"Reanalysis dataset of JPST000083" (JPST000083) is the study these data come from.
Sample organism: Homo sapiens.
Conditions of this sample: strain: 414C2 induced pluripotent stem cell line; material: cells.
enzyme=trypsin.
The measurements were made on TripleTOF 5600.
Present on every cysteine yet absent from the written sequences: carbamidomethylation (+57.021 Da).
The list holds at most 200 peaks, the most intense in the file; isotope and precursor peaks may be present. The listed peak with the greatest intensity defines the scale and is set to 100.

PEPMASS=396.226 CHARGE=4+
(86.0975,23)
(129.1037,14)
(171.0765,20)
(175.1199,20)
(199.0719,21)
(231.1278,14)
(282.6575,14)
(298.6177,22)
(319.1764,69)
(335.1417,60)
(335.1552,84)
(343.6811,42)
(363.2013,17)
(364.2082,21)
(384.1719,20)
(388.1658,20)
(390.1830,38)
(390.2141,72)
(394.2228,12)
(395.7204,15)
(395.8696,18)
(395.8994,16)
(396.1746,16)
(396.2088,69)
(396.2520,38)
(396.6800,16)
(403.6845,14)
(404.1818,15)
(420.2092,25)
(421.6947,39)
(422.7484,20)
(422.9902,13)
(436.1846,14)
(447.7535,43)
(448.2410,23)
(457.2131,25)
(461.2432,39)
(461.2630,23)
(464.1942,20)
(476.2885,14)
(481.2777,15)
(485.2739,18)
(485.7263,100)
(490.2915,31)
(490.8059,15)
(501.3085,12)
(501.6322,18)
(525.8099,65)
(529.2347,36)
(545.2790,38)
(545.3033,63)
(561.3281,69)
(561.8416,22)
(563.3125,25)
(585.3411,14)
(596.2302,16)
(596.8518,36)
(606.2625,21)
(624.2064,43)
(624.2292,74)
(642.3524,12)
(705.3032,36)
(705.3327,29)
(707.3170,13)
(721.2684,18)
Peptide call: KPVSRPATAAAAAAGSR - 90%
Elemental formula: C66H116N24O21; Monoisotopic mass: 1580.8747 Da; Matched intensity: 23%; Backbone bonds with an ion: 7 of 16; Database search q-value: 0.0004; Protein: ATP-dependent RNA helicase DHX29 (DHX29, Q7Z478); Protein positions: 40-56; Species: Homo sapiens; Observed mass: 1580.875 Da; Residues the ladder does not order: P2-A10, G15-S16
Peak annotations: 175.1199 = y1 | 319.1764 = y3 | 390.2141 = y4 | 461.2432 = y5 | 231.1278 = y5++ | 485.2739 = y16+++ | 490.2915 = b10++ | 525.8099 = b11++ | 561.3281 = b12++ | 596.8518 = b13++ | 481.2777 = b10-H2O++